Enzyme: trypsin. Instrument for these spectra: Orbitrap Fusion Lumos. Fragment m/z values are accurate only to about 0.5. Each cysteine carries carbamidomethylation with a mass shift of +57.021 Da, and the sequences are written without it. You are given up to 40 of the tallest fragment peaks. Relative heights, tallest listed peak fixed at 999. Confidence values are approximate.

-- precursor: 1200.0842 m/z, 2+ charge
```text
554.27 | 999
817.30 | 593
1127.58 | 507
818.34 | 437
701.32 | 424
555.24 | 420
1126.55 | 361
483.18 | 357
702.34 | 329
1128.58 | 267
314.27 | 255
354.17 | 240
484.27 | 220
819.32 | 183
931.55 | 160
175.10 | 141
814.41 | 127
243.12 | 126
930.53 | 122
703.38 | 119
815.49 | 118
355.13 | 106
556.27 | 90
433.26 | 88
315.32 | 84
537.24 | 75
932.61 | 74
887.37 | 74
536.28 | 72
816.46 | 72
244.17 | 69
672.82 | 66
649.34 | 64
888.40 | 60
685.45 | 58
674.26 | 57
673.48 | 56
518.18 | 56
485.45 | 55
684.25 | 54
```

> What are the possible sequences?
[Gln->pyro-Glu]-QELEAFIEQTTPVLPASEEER, probability 99%

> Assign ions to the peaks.
175.10 y1; 433.26 y3; 649.34 y5; 817.30 y7; 930.53 y8; 1126.55 y10; 354.17 b3; 483.18 b4; 554.27 b5; 701.32 b6; 814.41 b7; 536.28 b5-H2O; 537.24 b5-NH3; 684.25 b6-NH3; 673.48 a6; 555.24 b5 isotope

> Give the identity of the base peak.
m/z: 554.27 | Ion: b5 | Description: the first 5 residues (QELEA), charge 1+

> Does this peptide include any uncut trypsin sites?
None.

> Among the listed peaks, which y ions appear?
y1, y3, y5, y7, y8 and y10.

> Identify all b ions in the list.
b3, b4, b5, b6 and b7.